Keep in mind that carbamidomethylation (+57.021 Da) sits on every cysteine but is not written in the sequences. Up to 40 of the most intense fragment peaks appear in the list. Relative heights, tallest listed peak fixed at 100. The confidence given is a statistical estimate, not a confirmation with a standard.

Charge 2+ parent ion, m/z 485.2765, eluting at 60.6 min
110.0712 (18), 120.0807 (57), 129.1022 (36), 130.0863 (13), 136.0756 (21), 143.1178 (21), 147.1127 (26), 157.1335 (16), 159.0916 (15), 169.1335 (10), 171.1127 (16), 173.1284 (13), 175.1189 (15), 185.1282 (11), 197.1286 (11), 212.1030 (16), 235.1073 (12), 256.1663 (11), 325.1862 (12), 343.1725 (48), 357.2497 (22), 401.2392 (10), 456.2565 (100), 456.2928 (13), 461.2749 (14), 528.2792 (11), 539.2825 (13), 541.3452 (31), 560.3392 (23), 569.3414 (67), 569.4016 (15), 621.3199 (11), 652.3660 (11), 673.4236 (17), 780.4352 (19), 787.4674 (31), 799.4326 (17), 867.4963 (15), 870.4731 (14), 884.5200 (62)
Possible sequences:
- VAFLGTFSK, probability 90%
Mods: none
Elemental formula: C47H72N10O12
Bond coverage: 5 of 8
Fragment assignments:
ion	m/z
y1	147.1127
y5	539.2825
y6	652.3660
y7	799.4326
y8	870.4731
b2	171.1127
y1-H2O	129.1022
y1-NH3	130.0863
a2	143.1178
F immonium	120.0807

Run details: The proteins were cleaved with trypsin. Instrument for these spectra: Orbitrap Exploris 480.